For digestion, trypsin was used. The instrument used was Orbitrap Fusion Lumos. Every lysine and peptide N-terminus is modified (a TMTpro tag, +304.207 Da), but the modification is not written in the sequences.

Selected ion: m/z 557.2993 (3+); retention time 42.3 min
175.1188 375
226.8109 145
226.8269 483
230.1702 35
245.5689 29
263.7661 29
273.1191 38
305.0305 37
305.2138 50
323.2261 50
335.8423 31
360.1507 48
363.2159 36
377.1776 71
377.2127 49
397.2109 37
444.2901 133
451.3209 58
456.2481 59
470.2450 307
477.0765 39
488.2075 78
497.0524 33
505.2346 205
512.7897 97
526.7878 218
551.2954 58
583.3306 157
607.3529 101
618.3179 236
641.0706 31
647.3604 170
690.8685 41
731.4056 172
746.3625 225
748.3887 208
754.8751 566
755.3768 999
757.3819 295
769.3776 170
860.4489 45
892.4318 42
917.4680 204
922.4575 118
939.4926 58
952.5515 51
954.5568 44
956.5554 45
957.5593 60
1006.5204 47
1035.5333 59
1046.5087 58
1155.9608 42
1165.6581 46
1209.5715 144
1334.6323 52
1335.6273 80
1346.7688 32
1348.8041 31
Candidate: RYEGEIIQSDR
ID confidence: likely
Other possibilities: RYEGEILQSDR (long shot)
Peaks accounted for (best match): {"y1": 175.1188, "y2-NH3": 273.1191, "cleaved tag": 305.2138, "y3-NH3": 360.1507, "y3": 377.1776, "b3++": 377.2127, "b4-NH3++": 397.2109, "b5++": 470.2450, "y4-NH3": 488.2075, "y4": 505.2346, "b6++": 526.7878, "precursor-H2O+++": 551.2954, "b7++": 583.3306, "b2-NH3": 607.3529, "y5": 618.3179, "b8++": 647.3604, "b9++": 690.8685, "y6": 731.4056, "b10++": 748.3887, "y7": 860.4489, "y8": 917.4680, "b5-NH3": 922.4575, "b5": 939.4926, "b6-NH3": 1035.5333, "y9": 1046.5087, "b7": 1165.6581, "y10": 1209.5715}